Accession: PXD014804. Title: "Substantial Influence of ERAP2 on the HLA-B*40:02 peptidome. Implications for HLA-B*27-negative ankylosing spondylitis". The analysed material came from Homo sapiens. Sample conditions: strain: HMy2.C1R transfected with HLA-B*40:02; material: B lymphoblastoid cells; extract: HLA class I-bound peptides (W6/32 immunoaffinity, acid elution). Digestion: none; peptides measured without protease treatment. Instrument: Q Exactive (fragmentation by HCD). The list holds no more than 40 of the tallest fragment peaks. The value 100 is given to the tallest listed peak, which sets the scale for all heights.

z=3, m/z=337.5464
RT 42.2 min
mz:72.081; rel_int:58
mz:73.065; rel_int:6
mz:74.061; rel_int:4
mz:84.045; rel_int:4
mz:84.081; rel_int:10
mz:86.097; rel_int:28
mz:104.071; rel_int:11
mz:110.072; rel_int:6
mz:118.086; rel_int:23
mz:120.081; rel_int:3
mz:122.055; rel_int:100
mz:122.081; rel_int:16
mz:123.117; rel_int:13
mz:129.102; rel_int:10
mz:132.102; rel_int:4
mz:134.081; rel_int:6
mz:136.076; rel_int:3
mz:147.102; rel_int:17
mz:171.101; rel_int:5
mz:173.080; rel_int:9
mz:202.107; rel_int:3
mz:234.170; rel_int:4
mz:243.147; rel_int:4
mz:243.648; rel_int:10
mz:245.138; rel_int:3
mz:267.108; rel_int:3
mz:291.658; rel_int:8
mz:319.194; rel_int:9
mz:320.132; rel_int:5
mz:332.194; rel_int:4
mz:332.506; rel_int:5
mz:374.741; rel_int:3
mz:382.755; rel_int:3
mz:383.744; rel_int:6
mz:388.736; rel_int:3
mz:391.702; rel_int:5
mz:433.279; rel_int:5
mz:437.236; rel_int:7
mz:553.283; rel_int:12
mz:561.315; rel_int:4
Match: KEKPPITVV - 60% or none of these - 40%
Precursor neutral mass: 1009.617 Da
Fragment annotation:
mz:72.081; rel_int:58; label:imm V
mz:73.065; rel_int:6; label:?
mz:74.061; rel_int:4; label:imm T
mz:84.045; rel_int:4; label:imm E-H2O
mz:84.081; rel_int:10; label:imm K-NH3
mz:86.097; rel_int:28; label:imm L/I
mz:104.071; rel_int:11; label:?
mz:110.072; rel_int:6; label:?
mz:118.086; rel_int:23; label:y1
mz:120.081; rel_int:3; label:?
mz:122.055; rel_int:100; label:?
mz:122.081; rel_int:16; label:?
mz:123.117; rel_int:13; label:?
mz:129.102; rel_int:10; label:?
mz:132.102; rel_int:4; label:?
mz:134.081; rel_int:6; label:?
mz:136.076; rel_int:3; label:?
mz:147.102; rel_int:17; label:?
mz:171.101; rel_int:5; label:?
mz:173.080; rel_int:9; label:?
mz:202.107; rel_int:3; label:?
mz:234.170; rel_int:4; label:?
mz:243.147; rel_int:4; label:?
mz:243.648; rel_int:10; label:?
mz:245.138; rel_int:3; label:?
mz:267.108; rel_int:3; label:?
mz:291.658; rel_int:8; label:?
mz:319.194; rel_int:9; label:?
mz:320.132; rel_int:5; label:?
mz:332.194; rel_int:4; label:?
mz:332.506; rel_int:5; label:?
mz:374.741; rel_int:3; label:?
mz:382.755; rel_int:3; label:?
mz:383.744; rel_int:6; label:?
mz:388.736; rel_int:3; label:b7-H2O 2+
mz:391.702; rel_int:5; label:?
mz:433.279; rel_int:5; label:?
mz:437.236; rel_int:7; label:?
mz:553.283; rel_int:12; label:?
mz:561.315; rel_int:4; label:?